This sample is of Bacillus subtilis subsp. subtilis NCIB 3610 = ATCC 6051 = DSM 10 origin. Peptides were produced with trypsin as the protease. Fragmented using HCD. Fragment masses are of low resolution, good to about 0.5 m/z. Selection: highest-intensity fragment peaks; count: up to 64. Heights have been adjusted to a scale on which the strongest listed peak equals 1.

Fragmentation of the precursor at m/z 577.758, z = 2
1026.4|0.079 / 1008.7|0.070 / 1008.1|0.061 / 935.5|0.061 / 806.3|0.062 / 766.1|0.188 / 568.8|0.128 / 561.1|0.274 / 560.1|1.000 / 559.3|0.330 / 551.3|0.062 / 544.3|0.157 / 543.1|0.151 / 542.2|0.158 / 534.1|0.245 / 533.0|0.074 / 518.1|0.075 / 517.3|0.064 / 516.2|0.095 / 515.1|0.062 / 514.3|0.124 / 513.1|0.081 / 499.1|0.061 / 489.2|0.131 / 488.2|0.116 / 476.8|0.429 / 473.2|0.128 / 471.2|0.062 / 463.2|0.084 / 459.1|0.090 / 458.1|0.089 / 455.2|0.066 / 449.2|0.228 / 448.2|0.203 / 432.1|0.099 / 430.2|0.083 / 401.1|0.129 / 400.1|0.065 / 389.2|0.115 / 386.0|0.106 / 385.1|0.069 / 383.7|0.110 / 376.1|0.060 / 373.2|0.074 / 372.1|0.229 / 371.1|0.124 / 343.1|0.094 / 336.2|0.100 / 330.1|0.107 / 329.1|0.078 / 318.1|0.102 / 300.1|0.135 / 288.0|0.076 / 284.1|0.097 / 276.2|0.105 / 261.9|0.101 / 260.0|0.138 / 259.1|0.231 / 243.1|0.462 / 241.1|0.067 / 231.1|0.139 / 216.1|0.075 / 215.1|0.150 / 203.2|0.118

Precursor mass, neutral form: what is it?
The neutral mass is 1153.501 Da, from (m/z − 1.00728) × 2.

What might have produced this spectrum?
SDGESFRNDK
Confidence: 0.99

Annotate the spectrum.
* 261.9 = y2
* 376.1 = y3
* 766.1 = y6
* 383.7 = y6^2
* 476.8 = y8^2
* 534.1 = y9^2
* 203.2 = b2
* 389.2 = b4
* 514.3 = y4-18
* 371.1 = b4-18
* 458.1 = b5-18
* 448.2 = y7^2 or a5
* 568.8 = precursor-18^2

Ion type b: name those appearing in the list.
b2 and b4.

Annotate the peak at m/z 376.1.
m/z 376.1 is due to y3, that is, the last 3 residues (NDK), charge 1+.